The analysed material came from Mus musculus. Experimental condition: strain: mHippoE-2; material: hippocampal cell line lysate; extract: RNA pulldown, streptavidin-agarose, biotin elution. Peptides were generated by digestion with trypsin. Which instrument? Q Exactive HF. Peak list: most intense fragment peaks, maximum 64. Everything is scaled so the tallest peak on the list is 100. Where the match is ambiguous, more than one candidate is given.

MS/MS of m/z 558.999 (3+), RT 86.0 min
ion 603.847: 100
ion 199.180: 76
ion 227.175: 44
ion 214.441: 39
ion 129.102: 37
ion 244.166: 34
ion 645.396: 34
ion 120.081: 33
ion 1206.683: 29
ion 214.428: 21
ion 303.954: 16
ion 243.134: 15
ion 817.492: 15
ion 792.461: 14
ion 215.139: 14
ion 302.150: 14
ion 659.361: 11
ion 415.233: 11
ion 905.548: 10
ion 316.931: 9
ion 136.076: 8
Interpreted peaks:
  244.166 y2 +PK
  645.396 y6
  792.461 y7 +F
  905.548 y8 +L
  1206.683 y11 +PGF
  603.847 y11++
  227.175 b2 +IL
  129.102 y1-H2O
  659.361 y12-H2O++
  199.180 a2
  215.139 internal-IE-CO
  243.134 internal-IE
  302.150 internal-PGF
  415.233 internal-PGFL
  120.081 imm F
Likeliest peptide: ILIEPGFLFTTAKPK 90%
Modifications: none
Bond coverage: 6 of 14
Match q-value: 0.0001
Observed mass: 1673.975 Da